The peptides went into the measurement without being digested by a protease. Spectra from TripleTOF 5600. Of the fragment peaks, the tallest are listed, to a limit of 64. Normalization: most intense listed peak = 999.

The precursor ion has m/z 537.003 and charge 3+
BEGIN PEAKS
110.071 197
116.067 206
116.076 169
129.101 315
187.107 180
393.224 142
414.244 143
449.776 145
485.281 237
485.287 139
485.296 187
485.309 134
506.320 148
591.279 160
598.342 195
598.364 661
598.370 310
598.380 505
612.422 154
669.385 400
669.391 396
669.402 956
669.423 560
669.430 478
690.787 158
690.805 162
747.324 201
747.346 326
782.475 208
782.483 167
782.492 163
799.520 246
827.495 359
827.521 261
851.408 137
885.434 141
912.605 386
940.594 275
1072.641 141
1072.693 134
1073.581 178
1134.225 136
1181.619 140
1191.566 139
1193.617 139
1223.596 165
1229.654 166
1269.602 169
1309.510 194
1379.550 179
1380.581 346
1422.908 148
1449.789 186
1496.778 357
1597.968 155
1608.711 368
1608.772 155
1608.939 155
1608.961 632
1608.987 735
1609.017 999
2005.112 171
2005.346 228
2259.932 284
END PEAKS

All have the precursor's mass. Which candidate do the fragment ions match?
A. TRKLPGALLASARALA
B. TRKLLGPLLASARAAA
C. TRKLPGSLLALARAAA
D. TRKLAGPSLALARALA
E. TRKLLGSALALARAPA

Option E.

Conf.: almost certain
Peak assignments:
- 669.402: y7
- 1608.987: p
- 598.380: b12^2
- 669.430: b6
- 912.605: a9
- 598.370: y6
- 940.594: b9
- 827.521: b8
- 799.520: a8
- 485.281: y5
- 187.107: y2
- 782.492: y8
- 612.422: b5
- 506.320: b10^2
- 1422.908: b14
- 414.244: y4